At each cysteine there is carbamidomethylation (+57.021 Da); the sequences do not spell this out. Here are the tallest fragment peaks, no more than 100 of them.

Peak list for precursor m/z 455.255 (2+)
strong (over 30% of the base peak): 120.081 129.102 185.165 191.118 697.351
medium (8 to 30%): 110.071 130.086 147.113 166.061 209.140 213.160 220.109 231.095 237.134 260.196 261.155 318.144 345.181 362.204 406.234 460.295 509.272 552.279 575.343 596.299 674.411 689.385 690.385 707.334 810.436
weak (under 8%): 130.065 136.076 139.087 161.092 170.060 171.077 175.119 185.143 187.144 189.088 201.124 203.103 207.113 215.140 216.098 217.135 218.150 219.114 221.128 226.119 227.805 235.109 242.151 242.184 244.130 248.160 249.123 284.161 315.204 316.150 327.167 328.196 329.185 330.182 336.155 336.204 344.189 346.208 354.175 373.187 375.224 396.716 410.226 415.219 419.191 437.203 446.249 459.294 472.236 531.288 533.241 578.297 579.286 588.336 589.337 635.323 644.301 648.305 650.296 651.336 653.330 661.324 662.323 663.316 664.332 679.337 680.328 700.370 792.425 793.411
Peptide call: VLTSFTNK, 99%
Mods: none; Calculated monoisotopic mass: 908.4967 Da; Bonds covered: 7 of 7; Protein: ATP-dependent translocase ABCB1 (Abcb1b, P06795)
Identified fragments:
| m/z | ion |
|---|---|
| 120.081 | imm(F) |
| 129.102 | y1-H2O |
| 130.086 | y1-NH3 |
| 147.113 | y1 |
| 161.092 | TS-CO internal |
| 171.077 | TS-H2O internal |
| 185.165 | a2 |
| 187.144 | LT-CO internal |
| 189.088 | TS internal |
| 207.113 | SF-CO internal |
| 213.160 | b2 |
| 215.140 | LT internal |
| 216.098 | TN internal |
| 221.128 | FT-CO internal |
| 235.109 | SF internal |
| 244.130 | y2-NH3 |
| 249.123 | FT internal |
| 261.155 | y2 |
| 318.144 | TSF-H2O internal |
| 336.155 | TSF internal |
| 344.189 | y3-H2O |
| 345.181 | y3-NH3 |
| 362.204 | y3 |
| 396.716 | y7-H2O 2+ |
| 437.203 | TSFT internal |
| 446.249 | precursor-H2O 2+ |
| 509.272 | y4 |
| 578.297 | y5-H2O |
| 596.299 | y5 |
| 679.337 | y6-H2O |
| 680.328 | y6-NH3 |
| 697.351 | y6 |
| 792.425 | y7-H2O |
| 793.411 | y7-NH3 |
| 810.436 | y7 |
Probably mixed in: AFTELQAK (2+, m/z 454.25): y2 218.150, b2 219.114, y3 346.208, y4 459.294, y5 588.336, y6 689.385

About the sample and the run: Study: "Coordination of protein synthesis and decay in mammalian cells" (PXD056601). Material from Mus musculus was analysed. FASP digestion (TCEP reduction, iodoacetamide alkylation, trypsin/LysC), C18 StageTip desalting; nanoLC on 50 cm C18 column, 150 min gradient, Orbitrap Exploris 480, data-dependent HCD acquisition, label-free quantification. Digestion was done with trypsin. The measurements used Orbitrap Exploris 480 as the mass spectrometer and HCD for fragmentation.